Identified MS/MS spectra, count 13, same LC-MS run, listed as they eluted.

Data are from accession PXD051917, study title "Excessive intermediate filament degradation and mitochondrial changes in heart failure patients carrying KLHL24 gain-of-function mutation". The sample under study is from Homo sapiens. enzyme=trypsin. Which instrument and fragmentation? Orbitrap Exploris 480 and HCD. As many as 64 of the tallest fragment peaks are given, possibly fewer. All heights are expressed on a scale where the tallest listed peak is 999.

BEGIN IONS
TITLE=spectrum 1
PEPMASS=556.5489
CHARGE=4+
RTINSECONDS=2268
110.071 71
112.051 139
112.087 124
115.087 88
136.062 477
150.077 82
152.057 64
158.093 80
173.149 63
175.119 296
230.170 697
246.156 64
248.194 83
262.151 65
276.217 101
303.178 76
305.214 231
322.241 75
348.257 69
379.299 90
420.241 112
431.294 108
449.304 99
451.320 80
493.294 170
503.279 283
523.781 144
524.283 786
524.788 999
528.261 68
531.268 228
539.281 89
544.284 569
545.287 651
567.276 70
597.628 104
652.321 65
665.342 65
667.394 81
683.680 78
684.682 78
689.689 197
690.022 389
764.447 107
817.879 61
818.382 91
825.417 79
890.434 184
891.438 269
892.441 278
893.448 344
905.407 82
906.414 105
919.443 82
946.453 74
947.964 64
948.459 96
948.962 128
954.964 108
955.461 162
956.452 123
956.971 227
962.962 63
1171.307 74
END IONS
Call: [TMTpro]-DRQQNDQNRPSEK[TMTpro] [fairly confident]
Calculated monoisotopic mass: 2222.1649 Da
Precursor neutral mass: 2222.166 Da
Fragment matches:
ion	m/z
y1	451.320
y3	667.394
y4	764.447
b1	420.241
b6++	531.268
b8++	652.321
R-NH3 immonium	112.087
intact tag	305.214

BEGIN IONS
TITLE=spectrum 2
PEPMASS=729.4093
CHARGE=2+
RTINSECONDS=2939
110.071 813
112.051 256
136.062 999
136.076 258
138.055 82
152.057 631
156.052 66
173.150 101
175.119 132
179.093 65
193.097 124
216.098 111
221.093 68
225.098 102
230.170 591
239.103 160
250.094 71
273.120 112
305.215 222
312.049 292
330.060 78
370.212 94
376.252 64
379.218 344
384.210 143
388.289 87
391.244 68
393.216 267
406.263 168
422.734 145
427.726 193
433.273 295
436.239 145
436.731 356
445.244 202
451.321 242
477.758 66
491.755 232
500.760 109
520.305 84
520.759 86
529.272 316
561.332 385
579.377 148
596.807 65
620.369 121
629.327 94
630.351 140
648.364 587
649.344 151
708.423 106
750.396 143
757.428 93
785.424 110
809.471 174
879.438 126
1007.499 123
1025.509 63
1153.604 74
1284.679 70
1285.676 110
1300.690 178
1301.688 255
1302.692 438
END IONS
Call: [TMTpro]-TNETEQK[TMTpro] [fairly confident]
Calculated monoisotopic mass: 1456.8019 Da
Precursor neutral mass: 1456.804 Da
Fragment matches:
ion	m/z
y1	451.321
y2	579.377
y3	708.423
y4	809.471
b1	406.263
b2	520.305
b3	649.344
b4	750.396
b5	879.438
b6	1007.499
intact tag	305.215

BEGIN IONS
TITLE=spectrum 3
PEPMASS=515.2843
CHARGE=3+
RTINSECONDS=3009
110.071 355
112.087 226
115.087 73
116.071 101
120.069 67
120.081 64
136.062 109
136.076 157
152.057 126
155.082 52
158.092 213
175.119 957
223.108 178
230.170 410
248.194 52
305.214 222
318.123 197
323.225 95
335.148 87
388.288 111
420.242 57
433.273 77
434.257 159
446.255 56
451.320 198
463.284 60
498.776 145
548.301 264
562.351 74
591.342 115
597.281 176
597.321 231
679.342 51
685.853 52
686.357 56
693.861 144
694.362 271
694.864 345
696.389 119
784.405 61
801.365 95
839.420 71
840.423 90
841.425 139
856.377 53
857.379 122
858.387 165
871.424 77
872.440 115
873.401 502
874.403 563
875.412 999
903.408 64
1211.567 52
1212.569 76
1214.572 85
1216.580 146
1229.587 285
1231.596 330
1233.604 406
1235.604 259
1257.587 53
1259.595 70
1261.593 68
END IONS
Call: [TMTpro]-QDMEK[TMTpro]ER [fairly confident]
Calculated monoisotopic mass: 1542.8321 Da
Precursor neutral mass: 1542.831 Da
Fragment matches:
ion	m/z
y1	175.119
y5++	498.776
b1	433.273
b2	548.301
b3	679.342
y1-NH3	158.092
R-NH3 immonium	112.087
intact tag	305.214

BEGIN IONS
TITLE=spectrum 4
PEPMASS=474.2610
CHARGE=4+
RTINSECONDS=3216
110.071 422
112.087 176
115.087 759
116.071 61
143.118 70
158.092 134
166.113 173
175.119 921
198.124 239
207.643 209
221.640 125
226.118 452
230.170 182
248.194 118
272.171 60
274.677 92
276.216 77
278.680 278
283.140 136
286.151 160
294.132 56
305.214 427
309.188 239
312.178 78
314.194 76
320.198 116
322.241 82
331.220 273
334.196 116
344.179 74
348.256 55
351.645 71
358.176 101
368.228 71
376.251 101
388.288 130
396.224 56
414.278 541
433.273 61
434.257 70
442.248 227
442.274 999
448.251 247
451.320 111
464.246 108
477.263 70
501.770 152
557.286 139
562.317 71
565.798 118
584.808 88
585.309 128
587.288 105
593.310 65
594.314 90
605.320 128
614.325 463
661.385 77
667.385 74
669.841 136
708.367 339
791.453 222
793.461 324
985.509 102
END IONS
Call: [TMTpro]-HPQPQGLEVTGDRR [fairly confident]
Calculated monoisotopic mass: 1893.0141 Da
Precursor neutral mass: 1893.015 Da
Fragment matches:
ion	m/z
y1	175.119
y2	331.220
y2++	166.113
y9++	501.770
y10++	565.798
y11++	614.325
b1	442.274
b1++	221.640
b3	667.385
b3++	334.196
y1-NH3	158.092
y2-NH3	314.194
y5-NH3	587.288
y9-NH3	985.509
y10-NH3++	557.286
y11-H2O++	605.320
y12-NH3++	669.841
a1	414.278
int. PQ-CO	198.124
int. PQ	226.118
int. PQG	283.140
int. PQGL	396.224
H immonium	110.071
R-NH3 immonium	112.087
intact tag	305.214

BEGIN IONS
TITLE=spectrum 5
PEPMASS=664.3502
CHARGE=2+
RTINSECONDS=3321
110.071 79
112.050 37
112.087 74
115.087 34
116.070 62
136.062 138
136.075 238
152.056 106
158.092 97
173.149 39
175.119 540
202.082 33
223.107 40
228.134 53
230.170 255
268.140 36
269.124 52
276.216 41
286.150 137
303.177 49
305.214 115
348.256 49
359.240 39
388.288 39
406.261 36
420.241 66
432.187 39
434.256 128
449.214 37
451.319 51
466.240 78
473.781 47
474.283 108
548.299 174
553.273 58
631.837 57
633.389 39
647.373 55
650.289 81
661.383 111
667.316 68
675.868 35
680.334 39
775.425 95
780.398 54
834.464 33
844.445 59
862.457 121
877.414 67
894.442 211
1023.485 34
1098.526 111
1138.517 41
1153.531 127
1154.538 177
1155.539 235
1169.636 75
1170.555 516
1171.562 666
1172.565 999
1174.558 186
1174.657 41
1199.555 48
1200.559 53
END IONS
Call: [TMTpro]-ENLNSYQR [confident]
Calculated monoisotopic mass: 1326.6853 Da
Precursor neutral mass: 1326.686 Da
Fragment matches:
ion	m/z
y1	175.119
y2	303.177
y3	466.240
y4	553.273
y5	667.316
y6	780.398
y7	894.442
b1	434.256
b2	548.299
b3	661.383
b4	775.425
b5	862.457
y1-NH3	158.092
y2-NH3	286.150
y3-NH3	449.214
y5-NH3	650.289
y7-NH3	877.414
b5-H2O	844.445
a1	406.261
a3	633.389
a5	834.464
R-NH3 immonium	112.087
Y immonium	136.075
intact tag	305.214

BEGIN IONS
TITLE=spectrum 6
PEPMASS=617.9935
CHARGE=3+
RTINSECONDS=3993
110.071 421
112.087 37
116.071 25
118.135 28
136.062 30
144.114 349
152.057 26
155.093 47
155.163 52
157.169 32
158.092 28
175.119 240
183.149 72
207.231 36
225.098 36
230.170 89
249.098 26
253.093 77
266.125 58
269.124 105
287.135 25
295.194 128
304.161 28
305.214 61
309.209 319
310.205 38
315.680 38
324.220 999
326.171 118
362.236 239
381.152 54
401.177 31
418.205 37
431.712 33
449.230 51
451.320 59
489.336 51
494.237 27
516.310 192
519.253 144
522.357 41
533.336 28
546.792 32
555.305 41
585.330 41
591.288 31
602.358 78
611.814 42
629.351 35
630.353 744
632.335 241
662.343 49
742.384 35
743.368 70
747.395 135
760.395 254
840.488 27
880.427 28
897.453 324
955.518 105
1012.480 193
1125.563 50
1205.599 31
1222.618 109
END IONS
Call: [TMTpro]-GPGNPLDHQITNER [confident]
Calculated monoisotopic mass: 1850.9560 Da
Precursor neutral mass: 1850.959 Da
Fragment matches:
ion	m/z
y1	175.119
y2	304.161
y3	418.205
y4	519.253
y5	632.335
y6	760.395
y7	897.453
y7++	449.230
y8	1012.480
y9	1125.563
y10	1222.618
y10++	611.814
b1	362.236
b3	516.310
b4	630.353
b6	840.488
b7	955.518
b8++	546.792
y1-NH3	158.092
y2-NH3	287.135
y3-NH3	401.177
y6-H2O	742.384
y6-NH3	743.368
y7-NH3	880.427
y10-NH3	1205.599
a4	602.358
int. DH-CO	225.098
int. DH	253.093
int. HQ	266.125
int. PGN	269.124
int. PLD	326.171
int. DHQ	381.152
int. LDHQ	494.237
int. PLDHQ	591.288
H immonium	110.071
R-NH3 immonium	112.087
intact tag	305.214

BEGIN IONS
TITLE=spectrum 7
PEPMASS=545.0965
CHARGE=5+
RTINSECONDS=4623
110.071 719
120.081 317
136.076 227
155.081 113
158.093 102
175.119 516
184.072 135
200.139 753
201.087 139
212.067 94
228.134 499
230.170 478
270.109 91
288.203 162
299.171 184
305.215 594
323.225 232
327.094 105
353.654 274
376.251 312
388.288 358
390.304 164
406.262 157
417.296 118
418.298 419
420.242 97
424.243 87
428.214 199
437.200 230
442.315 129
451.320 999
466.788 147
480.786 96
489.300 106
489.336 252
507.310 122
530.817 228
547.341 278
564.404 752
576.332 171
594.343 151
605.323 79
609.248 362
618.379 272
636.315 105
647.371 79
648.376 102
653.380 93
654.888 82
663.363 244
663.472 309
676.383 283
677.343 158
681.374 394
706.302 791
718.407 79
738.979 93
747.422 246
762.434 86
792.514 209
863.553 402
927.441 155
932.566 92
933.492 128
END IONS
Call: [TMTpro]-LEEAEK[TMTpro]AADESERGM[Oxidation]K[TMTpro] [fairly confident]
Calculated monoisotopic mass: 2720.4472 Da
Precursor neutral mass: 2720.446 Da
Fragment matches:
ion	m/z
y1	451.320
y8++	636.315
b1	418.298
b2	547.341
b3	676.383
b4	747.422
b6++	654.888
a1	390.304
intact tag	305.215

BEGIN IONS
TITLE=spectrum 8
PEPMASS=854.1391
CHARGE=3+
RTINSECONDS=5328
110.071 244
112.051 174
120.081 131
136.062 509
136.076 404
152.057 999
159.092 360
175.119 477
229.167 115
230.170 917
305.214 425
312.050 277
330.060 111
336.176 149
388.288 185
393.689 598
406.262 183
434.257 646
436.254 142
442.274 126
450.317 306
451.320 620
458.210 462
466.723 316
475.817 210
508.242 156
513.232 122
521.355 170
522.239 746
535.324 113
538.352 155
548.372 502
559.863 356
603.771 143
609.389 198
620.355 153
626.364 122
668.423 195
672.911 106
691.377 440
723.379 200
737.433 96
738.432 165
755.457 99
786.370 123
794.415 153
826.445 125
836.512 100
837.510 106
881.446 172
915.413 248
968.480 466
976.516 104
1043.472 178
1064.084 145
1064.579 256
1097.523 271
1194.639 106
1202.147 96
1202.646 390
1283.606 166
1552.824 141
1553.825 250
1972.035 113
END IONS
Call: [TMTpro]-EPAVIGRPDFEHAVEASK[TMTpro] [fairly confident]
Calculated monoisotopic mass: 2559.3942 Da
Precursor neutral mass: 2559.395 Da
Fragment matches:
ion	m/z
y1	451.320
y2	538.352
y3	609.389
y4	738.432
y17++	1064.084
b1	434.257
b9++	620.355
b15++	976.516
a1	406.262
H immonium	110.071
F immonium	120.081
intact tag	305.214
y17++ iso1	1064.579

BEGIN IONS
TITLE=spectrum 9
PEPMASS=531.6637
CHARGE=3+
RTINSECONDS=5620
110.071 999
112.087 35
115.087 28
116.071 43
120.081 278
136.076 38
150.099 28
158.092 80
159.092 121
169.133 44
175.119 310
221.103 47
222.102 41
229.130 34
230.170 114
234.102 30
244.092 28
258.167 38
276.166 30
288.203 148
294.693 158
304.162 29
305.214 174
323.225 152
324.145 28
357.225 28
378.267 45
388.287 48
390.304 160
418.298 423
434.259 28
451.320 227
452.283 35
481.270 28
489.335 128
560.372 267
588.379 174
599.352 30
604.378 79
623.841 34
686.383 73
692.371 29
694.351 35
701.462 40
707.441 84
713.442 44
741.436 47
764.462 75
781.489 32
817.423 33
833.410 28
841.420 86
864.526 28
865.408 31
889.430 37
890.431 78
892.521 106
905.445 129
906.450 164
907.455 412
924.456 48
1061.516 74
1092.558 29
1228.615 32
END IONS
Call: [TMTpro]-LAAFGQLHK[TMTpro] [confident]
Calculated monoisotopic mass: 1591.9695 Da
Precursor neutral mass: 1591.969 Da
Fragment matches:
ion	m/z
y1	451.320
y2	588.379
y2++	294.693
y3	701.462
b1	418.298
b2	489.335
b3	560.372
b4	707.441
b5	764.462
b6	892.521
a1	390.304
a6	864.526
H immonium	110.071
F immonium	120.081
intact tag	305.214

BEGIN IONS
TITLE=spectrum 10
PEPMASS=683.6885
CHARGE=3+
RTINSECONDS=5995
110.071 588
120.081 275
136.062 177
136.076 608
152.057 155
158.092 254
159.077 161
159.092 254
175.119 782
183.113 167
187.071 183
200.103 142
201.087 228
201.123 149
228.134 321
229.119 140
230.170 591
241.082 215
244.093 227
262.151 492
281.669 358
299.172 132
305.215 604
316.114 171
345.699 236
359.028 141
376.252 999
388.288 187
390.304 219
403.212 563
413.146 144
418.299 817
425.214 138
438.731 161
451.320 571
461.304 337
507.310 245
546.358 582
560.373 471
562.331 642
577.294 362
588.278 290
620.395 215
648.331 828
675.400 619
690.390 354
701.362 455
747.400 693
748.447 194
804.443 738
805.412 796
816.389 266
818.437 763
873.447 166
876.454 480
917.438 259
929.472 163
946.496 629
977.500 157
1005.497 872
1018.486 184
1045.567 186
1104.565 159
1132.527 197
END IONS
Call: [TMTpro]-LQEELNTTDLYSYR [confident]
Calculated monoisotopic mass: 2048.0387 Da
Precursor neutral mass: 2048.044 Da
Fragment matches:
ion	m/z
y1	175.119
y3	425.214
y4	588.278
y5	701.362
y6	816.389
y7	917.438
y8	1018.486
y9	1132.527
b1	418.299
b2	546.358
b3	675.400
b4	804.443
y1-NH3	158.092
a1	390.304
Y immonium	136.076
intact tag	305.215

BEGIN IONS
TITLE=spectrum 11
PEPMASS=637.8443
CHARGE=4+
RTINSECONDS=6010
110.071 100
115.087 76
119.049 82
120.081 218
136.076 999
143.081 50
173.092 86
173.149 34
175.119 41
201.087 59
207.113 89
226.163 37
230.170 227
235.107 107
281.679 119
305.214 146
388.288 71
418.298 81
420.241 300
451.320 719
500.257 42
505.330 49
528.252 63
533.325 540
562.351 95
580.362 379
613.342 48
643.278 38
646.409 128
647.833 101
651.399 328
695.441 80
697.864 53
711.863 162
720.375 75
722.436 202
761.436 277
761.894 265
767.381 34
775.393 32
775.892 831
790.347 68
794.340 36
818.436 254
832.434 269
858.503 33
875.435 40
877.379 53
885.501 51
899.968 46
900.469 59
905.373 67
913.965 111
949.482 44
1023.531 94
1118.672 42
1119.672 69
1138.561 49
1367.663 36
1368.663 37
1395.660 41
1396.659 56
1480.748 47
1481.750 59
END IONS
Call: [TMTpro]-DLIDFDDRQQIYAAEK[TMTpro] [confident]
Calculated monoisotopic mass: 2547.3466 Da
Precursor neutral mass: 2547.348 Da
Fragment matches:
ion	m/z
y1	451.320
y1++	226.163
y2	580.362
y3	651.399
y4	722.436
y5	885.501
b1	420.241
b2	533.325
b3	646.409
b4	761.436
b6	1023.531
b7	1138.561
b8++	647.833
b9++	711.863
b10++	775.892
b11++	832.434
b12++	913.965
b13++	949.482
y2-H2O	562.351
y2-H2O++	281.679
b10-NH3++	767.381
a2	505.330
int. AA-CO	115.087
int. AA	143.081
int. AE-CO	173.092
int. AE	201.087
int. YA-CO	207.113
int. YA	235.107
int. DRQQ	528.252
F immonium	120.081
Y immonium	136.076
intact tag	305.214

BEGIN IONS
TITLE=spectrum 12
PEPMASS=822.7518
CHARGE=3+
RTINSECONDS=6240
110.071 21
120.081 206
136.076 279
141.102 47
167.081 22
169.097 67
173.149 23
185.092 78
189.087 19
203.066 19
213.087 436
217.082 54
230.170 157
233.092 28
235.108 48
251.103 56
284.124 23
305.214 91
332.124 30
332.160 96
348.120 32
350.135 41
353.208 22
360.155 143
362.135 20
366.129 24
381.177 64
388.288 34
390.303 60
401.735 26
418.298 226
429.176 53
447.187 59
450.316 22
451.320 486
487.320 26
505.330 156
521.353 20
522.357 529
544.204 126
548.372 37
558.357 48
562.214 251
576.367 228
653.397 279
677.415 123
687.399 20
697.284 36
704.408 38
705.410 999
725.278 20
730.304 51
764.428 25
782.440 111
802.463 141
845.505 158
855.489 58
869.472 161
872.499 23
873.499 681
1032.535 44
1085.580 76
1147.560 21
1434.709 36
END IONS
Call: [TMTpro]-LSAEPAPDFSDYSEMAK[TMTpro] [confident]
Calculated monoisotopic mass: 2465.2281 Da
Precursor neutral mass: 2465.234 Da
Fragment matches:
ion	m/z
y1	451.320
y2	522.357
y3	653.397
y4	782.440
y5	869.472
y6	1032.535
y7	1147.560
b1	418.298
b2	505.330
b3	576.367
b4	705.410
b5	802.463
b6	873.499
b8	1085.580
b11	1434.709
y4-H2O	764.428
b2-H2O	487.320
b3-H2O	558.357
b4-H2O	687.399
b6-H2O	855.489
a1	390.303
a3	548.372
a4	677.415
a6	845.505
int. PA-CO	141.102
int. PA	169.097
int. PD-CO	185.092
int. SE-CO	189.087
int. SD	203.066
int. PD	213.087
int. SE	217.082
int. YS-H2O	233.092
int. FS	235.108
int. YS	251.103
int. APD	284.124
int. DFS-H2O	332.124
int. SEM	348.120
int. DFS	350.135
int. PDF	360.155
int. SDY	366.129
int. PAPD	381.177
int. PDFS	447.187
int. PDFSD	562.214
int. PDFSDY	725.278
F immonium	120.081
Y immonium	136.076
intact tag	305.214

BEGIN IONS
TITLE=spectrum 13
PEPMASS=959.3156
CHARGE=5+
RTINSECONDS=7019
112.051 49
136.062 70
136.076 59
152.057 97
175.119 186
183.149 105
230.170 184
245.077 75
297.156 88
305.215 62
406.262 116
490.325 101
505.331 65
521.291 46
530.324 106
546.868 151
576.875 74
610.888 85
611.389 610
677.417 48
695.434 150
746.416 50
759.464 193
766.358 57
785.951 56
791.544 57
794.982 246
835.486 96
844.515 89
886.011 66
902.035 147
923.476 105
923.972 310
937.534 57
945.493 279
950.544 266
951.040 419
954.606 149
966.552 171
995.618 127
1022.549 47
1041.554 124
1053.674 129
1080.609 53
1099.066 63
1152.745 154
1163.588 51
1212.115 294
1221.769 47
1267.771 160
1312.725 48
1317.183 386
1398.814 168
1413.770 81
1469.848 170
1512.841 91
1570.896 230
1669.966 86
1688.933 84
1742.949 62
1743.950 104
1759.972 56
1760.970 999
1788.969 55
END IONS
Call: [TMTpro]-EIK[TMTpro]IEPAQAVDEVEPLPEDYYTRPVNLTEVTTLQQR [fairly confident]
Calculated monoisotopic mass: 4791.5468 Da
Precursor neutral mass: 4791.542 Da
Fragment matches:
ion	m/z
y1	175.119
y6	746.416
y17++	1041.554
y18++	1099.066
y19++	1163.588
y20++	1212.115
y22++	1317.183
b3++	490.325
b4++	546.868
b5	1221.769
b5++	611.389
b7++	695.434
b8++	759.464
b9++	794.982
b10++	844.515
b11++	902.035
b12++	966.552
b14++	1080.609
a1	406.262
int. PAQ	297.156
Y immonium	136.076
intact tag	305.215